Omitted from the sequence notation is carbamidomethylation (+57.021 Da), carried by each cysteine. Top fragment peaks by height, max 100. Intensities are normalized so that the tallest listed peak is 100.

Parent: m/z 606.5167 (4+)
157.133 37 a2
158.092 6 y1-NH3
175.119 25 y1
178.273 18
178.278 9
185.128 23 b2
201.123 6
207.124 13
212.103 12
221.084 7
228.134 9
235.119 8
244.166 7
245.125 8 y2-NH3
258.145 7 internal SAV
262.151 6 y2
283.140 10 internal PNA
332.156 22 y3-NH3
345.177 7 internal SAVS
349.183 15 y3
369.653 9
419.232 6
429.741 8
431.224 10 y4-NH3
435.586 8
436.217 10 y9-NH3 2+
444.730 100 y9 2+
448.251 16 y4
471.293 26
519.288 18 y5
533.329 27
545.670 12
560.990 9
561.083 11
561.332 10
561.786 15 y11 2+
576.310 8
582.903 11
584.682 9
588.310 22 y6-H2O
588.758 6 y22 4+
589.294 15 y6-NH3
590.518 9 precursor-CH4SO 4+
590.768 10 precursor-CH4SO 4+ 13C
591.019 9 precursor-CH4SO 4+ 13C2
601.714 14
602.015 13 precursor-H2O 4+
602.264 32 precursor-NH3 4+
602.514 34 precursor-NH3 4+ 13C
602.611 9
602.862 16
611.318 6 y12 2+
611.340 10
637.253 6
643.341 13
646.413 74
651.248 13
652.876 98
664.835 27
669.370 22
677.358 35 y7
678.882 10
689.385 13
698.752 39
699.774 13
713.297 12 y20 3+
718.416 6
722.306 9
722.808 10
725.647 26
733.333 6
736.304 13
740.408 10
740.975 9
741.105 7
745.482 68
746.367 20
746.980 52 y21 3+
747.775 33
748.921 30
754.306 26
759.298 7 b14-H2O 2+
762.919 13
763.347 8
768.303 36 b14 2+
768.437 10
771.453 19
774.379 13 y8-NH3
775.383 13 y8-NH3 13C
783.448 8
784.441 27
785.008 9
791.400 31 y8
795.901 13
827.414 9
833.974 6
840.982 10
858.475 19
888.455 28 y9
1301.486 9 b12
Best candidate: ALTDLADSM(ox)DDVPHPNASAVSSR with a calcium ion in place of two protons (+37.947 Da) (unlocalised) - 0.90
Taxon: Saccharomyces cerevisiae; Measured neutral mass: 2422.038 Da

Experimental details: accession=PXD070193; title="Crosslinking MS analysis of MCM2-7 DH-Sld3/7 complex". The sample was obtained from Saccharomyces cerevisiae. The protease here was trypsin. The mass spectrometer was Orbitrap Fusion Lumos.